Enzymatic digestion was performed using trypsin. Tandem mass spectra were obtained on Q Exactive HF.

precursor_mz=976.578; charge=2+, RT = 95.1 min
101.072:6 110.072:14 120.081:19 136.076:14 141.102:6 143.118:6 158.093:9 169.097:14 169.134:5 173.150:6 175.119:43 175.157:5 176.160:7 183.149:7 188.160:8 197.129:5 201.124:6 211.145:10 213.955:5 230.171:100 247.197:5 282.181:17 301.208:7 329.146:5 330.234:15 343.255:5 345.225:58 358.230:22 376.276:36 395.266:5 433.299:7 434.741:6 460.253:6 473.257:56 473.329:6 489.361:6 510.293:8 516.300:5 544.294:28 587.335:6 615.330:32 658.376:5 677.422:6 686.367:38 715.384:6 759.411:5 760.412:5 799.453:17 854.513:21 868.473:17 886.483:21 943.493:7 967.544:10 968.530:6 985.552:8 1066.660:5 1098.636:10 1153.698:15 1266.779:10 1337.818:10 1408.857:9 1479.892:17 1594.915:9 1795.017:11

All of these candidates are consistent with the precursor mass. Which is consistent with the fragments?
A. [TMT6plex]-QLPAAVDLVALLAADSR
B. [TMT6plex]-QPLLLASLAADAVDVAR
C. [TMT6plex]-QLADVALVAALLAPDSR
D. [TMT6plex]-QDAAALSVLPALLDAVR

Answer: D
b and y ions matched to peaks: 3 for A, 6 for B, 3 for C and 20 for D.

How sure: almost certain, 99%
Assigned peaks:
y(1) 175.119
y(3) 345.225
y(4) 460.253
y(8) 854.513
y(10) 1066.660
y(11) 1153.698
y(12) 1266.779
y(13) 1337.818
y(14) 1408.857
y(15) 1479.892
y(16) 1594.915
b(1) 358.230
b(2) 473.257
b(3) 544.294
b(4) 615.330
b(5) 686.367
b(6) 799.453
b(7) 886.483
b(8) 985.552
b(9) 1098.636
y(1)-NH3 158.093
b(7)-H2O 868.473
b(8)-H2O 967.544
b(8)-NH3 968.530
a(1) 330.234
a(3) 516.300
a(4) 587.335
a(5) 658.376
int PA-CO 141.102
int PA 169.097
int LP-CO 183.149
int LS 201.124
int LP 211.145
int LPA 282.181
int DAAA 329.146
int LPAL 395.266
int PALLD 510.293
Q immonium 101.072
cleaved tag 230.171